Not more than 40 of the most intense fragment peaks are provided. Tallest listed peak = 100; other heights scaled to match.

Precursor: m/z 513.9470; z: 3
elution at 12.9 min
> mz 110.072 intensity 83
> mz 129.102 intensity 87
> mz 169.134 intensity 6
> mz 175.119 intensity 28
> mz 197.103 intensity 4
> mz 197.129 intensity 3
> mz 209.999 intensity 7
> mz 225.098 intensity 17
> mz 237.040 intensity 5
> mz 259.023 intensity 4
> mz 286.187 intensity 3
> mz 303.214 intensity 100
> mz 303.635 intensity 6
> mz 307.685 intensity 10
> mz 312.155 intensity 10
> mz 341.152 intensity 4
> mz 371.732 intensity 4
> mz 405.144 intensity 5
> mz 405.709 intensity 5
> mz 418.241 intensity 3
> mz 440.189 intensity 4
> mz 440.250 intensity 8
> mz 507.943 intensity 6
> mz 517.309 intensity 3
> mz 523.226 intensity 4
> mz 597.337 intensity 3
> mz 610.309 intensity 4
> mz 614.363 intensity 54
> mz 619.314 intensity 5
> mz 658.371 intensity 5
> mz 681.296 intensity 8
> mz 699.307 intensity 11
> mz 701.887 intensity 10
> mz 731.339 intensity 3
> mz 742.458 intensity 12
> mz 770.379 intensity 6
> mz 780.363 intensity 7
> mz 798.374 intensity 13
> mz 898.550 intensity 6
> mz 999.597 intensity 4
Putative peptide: HSGSATTGVKPVDKR
Match confidence: firm
Chemical formula: C64H110N22O22
Error: +1.7 ppm
Bonds covered: 12 of 14
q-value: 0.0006
Neutral mass: 1538.819 Da
Peak annotations: 110.072 immonium H, 169.134 int. PV-CO, 175.119 y1, 197.103 a2, 197.129 int. PV, 225.098 b2, 286.187 y2-NH3, 303.214 y2, 307.685 y5^2, 312.155 int. PVD, 341.152 b8-H2O^2, 371.732 y6^2, 418.241 y3, 440.189 b5, 440.250 int. KPVD, 507.943 p-H2O^3, 517.309 y4, 523.226 b6-H2O, 597.337 y5-NH3, 610.309 b13-H2O^2, 614.363 y5, 619.314 b13^2, 658.371 y13^2, 681.296 b8-H2O, 699.307 b8, 701.887 y14^2, 742.458 y6, 770.379 a9, 780.363 b9-H2O, 798.374 b9, 898.550 y8, 999.597 y9

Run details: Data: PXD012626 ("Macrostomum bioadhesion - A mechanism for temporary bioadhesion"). Origin (species): Macrostomum lignano. Experimental condition: strain: DV1. The digesting enzyme was trypsin. Instrument: Q Exactive, HCD.